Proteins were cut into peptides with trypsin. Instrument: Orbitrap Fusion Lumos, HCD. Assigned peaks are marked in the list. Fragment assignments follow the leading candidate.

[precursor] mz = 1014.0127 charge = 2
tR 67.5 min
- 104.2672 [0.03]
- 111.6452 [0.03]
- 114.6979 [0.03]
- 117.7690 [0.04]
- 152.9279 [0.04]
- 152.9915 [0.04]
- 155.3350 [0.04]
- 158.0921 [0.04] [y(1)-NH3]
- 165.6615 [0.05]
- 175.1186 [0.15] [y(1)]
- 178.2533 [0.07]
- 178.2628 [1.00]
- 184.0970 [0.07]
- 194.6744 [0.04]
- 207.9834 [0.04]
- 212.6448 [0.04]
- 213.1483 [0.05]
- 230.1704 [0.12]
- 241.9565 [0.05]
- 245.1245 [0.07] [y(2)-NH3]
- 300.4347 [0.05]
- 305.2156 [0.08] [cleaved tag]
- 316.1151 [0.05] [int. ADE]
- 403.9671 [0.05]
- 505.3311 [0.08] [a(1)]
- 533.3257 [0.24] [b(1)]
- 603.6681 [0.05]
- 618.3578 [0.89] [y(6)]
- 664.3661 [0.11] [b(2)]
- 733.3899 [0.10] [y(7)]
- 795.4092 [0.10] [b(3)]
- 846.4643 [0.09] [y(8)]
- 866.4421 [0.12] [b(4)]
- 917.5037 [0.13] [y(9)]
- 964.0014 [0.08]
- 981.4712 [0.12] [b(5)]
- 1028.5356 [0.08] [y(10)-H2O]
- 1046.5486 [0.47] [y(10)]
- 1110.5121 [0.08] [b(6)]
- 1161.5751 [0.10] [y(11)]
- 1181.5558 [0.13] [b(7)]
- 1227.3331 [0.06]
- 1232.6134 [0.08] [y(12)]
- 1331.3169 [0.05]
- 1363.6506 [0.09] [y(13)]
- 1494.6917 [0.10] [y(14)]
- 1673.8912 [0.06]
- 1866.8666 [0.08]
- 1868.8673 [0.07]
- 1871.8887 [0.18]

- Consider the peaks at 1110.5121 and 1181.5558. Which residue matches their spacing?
  The separation is 71.0437, consistent with alanine (A) at residue mass 71.0371.

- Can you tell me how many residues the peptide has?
  Residues: 15.

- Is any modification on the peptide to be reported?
  Yes. On the peptide: a TMTpro tag on the N-terminus and succinylation on K1.

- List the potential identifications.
  (+304.21)-K(+100.02)MMADEALDSGLVSR (confidence 90%)

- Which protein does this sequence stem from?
  Delta(3,5)-Delta(2,4)-dienoyl-CoA isomerase, mitochondrial (Ech1, O35459), residues 230 to 244.

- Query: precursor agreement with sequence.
  The m/z calculates to 1014.0091, so the error is +3.6 ppm.

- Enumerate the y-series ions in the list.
  y1, y6, y7, y8, y9, y10, y11, y12, y13 and y14.

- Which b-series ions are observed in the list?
  b1, b2, b3, b4, b5, b6 and b7.